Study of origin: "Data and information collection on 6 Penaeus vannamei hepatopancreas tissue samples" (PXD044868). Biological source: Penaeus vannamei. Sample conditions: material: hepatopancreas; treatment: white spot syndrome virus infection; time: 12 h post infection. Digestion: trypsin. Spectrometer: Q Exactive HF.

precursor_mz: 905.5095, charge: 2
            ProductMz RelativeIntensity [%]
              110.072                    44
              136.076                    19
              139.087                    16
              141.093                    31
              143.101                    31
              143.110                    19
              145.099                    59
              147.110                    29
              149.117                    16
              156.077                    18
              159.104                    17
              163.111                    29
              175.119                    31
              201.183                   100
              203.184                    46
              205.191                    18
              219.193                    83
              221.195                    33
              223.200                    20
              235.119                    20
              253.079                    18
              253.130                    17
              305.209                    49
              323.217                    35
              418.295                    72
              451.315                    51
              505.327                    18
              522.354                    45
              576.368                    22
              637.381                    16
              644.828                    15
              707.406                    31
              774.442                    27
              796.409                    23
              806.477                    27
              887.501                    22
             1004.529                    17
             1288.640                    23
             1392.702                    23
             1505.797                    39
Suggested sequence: [iTRAQ8plex]-LSAMVTEHDAK[iTRAQ8plex]
Conf.: highly likely, 90%
PTMs: an iTRAQ 8-plex tag on the N-terminus and an iTRAQ 8-plex tag on K11
Chemical formula: C64[13C]14H132N20[15N]2O24S
Calculated mass: 1808.9916 Da
Mass error: +7.1 ppm
Explained intensity: 38%
Cleavages seen: 9 of 10
Protein: Tyrosine--tRNA ligase (C7M84_002630, A0A3R7MJV2)
Protein positions: 231-241
Protein's organism: Penaeus vannamei
Precursor neutral mass: 1809.004 Da
Residues whose order the peaks leave open: T6-E7
What each peak is:
m/z 110.072: imm. H
m/z 305.209: whole tag
m/z 418.295: b1
m/z 451.315: y1
m/z 505.327: b2
m/z 522.354: y2
m/z 576.368: b3
m/z 637.381: y3
m/z 644.828: b9^2
m/z 707.406: b4
m/z 774.442: y4
m/z 806.477: b5
m/z 1004.529: y6
m/z 1288.640: b9
m/z 1392.702: y10